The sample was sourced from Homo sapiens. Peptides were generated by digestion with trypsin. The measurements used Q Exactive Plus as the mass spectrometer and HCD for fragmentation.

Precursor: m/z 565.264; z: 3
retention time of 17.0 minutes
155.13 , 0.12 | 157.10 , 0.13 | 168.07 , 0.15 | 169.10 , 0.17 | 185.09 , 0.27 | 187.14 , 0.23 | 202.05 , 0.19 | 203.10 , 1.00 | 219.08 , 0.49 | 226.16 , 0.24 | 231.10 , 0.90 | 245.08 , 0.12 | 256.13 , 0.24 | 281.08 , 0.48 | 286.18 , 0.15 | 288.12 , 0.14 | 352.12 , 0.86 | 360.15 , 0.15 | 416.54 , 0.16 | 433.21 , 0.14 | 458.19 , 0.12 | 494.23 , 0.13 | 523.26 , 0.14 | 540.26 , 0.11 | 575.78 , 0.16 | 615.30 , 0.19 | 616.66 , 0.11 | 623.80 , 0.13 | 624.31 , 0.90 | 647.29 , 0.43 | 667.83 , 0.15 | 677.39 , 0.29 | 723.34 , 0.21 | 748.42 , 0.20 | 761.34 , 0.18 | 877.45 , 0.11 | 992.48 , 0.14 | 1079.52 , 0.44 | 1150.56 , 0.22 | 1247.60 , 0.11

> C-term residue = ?
K, that is, lysine.

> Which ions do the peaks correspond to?
y1 155.13, y2 226.16, y6 677.39, y7 748.42, y8 877.45, y9 992.48, y10 1079.52, y10²⁺ 540.26, y11 1150.56, y11²⁺ 575.78, y12 1247.60, y12²⁺ 624.31, y13²⁺ 667.83, b2 231.10, y12-H2O²⁺ 615.30, y14-H2O²⁺ 723.34, a2 203.10, internal SP-CO 157.10, internal PA 169.10, internal SP 185.09, internal DE 245.08, internal SPA 256.13

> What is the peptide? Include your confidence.
TEESPASDEAGEK(+8.01)EAK(+8.01)
Match probability: 99%